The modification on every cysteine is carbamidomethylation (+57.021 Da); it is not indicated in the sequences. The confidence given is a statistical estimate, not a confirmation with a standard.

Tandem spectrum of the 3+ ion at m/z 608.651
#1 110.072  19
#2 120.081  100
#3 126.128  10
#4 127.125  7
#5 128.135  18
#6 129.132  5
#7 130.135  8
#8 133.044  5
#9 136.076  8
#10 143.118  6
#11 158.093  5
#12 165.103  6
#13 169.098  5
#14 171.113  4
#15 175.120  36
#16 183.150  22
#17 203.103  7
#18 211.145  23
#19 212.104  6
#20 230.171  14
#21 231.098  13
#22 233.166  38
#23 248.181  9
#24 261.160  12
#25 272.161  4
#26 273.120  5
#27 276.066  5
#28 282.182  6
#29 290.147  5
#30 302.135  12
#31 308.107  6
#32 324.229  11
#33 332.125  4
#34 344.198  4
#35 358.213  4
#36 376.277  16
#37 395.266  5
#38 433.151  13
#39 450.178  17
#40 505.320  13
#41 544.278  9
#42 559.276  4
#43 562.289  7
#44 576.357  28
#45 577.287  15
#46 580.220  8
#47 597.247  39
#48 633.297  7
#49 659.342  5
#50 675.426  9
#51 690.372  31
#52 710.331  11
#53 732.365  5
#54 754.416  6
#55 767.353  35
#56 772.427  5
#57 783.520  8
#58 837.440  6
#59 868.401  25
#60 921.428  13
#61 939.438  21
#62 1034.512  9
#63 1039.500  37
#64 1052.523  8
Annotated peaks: immonium F at 120.08, y4 at 597.25, a2 at 233.17, y1 at 175.12, y6 at 767.35, y7 at 868.40, int. PL at 211.15, int. PL-28 at 183.15, y8 at 939.44, y3 at 450.18, y8-18 at 921.43, int. TE at 231.10, y3-17 at 433.15, b2 at 261.16, int. TEA at 302.14, y5 at 710.33, int. PLL at 324.23, b5-18 at 544.28, y9-18 at 1034.51, y4-17 at 580.22, y9 at 1052.52, b5 at 562.29, int. TE-28 at 203.10, int. FC at 308.11, int. APL at 282.18, b7-18 at 754.42, int. GL-28 at 143.12, int. APLL at 395.27, int. AP at 169.10, b7 at 772.43, y1-17 at 158.09, b6 at 659.34, y2 at 290.15, int. CN[Deamidated] at 276.07, y2-17 at 273.12, immonium C(cam) at 133.04, int. GL at 171.11, b3-18 at 344.20, int. TGL at 272.16
Top hit: FLTEAPLLATGLFCN[Deamidated]R
Certainty: near certain, 99%
Mods: deamidation on N15; Elemental formula: C83H130N20O24S; Species: Mus musculus

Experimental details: Species: Mus musculus. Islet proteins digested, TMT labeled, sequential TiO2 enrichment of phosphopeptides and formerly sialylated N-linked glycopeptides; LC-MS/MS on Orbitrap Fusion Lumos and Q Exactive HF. Recorded for this sample: strain: C57BL/6J; material: pancreatic islets.